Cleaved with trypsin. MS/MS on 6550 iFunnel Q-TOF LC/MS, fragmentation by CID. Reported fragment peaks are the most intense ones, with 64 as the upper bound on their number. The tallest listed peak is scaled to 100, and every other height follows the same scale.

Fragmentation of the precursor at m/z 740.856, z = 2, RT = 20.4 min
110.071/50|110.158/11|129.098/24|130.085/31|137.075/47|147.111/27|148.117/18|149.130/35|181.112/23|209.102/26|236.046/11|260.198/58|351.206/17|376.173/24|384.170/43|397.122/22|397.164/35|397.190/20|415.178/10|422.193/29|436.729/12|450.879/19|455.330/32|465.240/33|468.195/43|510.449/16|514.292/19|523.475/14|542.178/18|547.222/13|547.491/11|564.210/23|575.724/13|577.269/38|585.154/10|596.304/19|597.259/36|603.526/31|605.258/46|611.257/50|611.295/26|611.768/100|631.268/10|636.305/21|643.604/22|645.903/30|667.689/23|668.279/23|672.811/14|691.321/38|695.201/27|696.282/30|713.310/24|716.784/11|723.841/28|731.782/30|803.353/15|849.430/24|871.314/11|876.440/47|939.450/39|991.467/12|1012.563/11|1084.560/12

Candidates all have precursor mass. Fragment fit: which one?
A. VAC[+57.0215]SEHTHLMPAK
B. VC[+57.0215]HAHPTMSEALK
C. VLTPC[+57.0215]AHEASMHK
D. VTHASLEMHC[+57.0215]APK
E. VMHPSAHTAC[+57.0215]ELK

B - VC[+57.0215]HAHPTMSEALK. Matches among the b and y ions: 3 for A, 11 for B, 2 for C, 2 for D and 4 for E.

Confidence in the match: very strong
Matched peaks: 110.071 [imm H], 130.085 [y1-NH3], 147.111 [y1], 260.198 [y2], 397.164 [b3], 468.195 [b4], 605.258 [b5], 611.257 [b11 2+], 611.295 [y11 2+], 691.321 [y12 2+], 803.353 [b7], 876.440 [y8], 1084.560 [y10]